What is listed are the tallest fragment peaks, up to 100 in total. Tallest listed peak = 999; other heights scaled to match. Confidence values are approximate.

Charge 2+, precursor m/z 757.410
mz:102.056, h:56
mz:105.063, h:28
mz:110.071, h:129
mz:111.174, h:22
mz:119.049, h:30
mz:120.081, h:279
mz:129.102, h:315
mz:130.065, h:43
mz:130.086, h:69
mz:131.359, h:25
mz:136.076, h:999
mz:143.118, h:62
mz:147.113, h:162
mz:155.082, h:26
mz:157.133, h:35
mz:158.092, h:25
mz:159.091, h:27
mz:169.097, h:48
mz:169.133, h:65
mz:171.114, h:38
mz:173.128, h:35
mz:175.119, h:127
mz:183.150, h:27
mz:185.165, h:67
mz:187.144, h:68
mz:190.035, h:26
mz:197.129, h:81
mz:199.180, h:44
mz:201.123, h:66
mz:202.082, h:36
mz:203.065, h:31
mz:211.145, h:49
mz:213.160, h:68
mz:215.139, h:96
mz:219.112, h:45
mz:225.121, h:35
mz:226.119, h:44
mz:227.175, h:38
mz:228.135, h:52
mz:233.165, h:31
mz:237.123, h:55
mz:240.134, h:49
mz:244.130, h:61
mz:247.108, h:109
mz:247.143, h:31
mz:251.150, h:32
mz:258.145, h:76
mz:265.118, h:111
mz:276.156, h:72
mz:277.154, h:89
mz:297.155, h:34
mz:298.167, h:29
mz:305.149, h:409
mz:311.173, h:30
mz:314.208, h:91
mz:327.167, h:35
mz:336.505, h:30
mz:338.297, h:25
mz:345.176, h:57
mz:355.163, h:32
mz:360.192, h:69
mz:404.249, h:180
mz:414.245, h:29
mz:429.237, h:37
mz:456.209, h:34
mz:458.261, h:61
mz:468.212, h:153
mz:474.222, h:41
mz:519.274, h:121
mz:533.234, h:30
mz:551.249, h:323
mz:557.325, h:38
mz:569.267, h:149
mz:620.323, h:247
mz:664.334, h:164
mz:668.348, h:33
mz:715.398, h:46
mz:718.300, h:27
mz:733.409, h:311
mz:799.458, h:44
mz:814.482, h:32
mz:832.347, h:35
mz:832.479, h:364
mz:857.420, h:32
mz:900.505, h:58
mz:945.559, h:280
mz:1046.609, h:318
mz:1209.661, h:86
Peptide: (+27.99)-YLYTLVITDKEK 90%
Monoisotopic mass: 1512.8076 Da | Share of listed intensity explained: 72% | Organism: Homo sapiens
Identified fragments: 136.076 (imm(Y)); 305.149 (b2); 832.479 (y7); 551.249 (b4-H2O); 1046.609 (y9); 129.102 (y1-H2O); 733.409 (y6); 945.559 (y8); 620.323 (y5); 404.249 (y3); 664.334 (b5-H2O); 147.113 (y1); 468.212 (b3); 569.267 (b4); 519.274 (y4); 265.118 (internal-YT); 247.108 (internal-YT-H2O); 215.139 (internal-TL); 314.208 (internal-TLV); 277.154 (a2); 1209.661 (y10); 197.129 (internal-TL-H2O); 258.145 (y2-H2O); 276.156 (y2); 130.086 (y1-NH3); 187.144 (internal-TL-CO); 213.160 (internal-LV); 185.165 (internal-LV-CO); 244.130 (internal-DK); 458.261 (internal-ITDK); 345.176 (internal-TDK); 102.056 (imm(E)); 237.123 (internal-YT-CO); 715.398 (y6-H2O); 474.222 (internal-TDKE); 429.237 (internal-VITD); 327.167 (internal-TDK-H2O)

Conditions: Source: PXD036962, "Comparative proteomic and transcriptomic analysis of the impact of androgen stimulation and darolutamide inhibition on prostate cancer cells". Sample source (organism): Homo sapiens. Sample details: strain: VCaP; material: prostate cancer cell line. The proteins had been digested by trypsin. Spectra were acquired by HCD fragmentation; the instrument was Q Exactive Plus.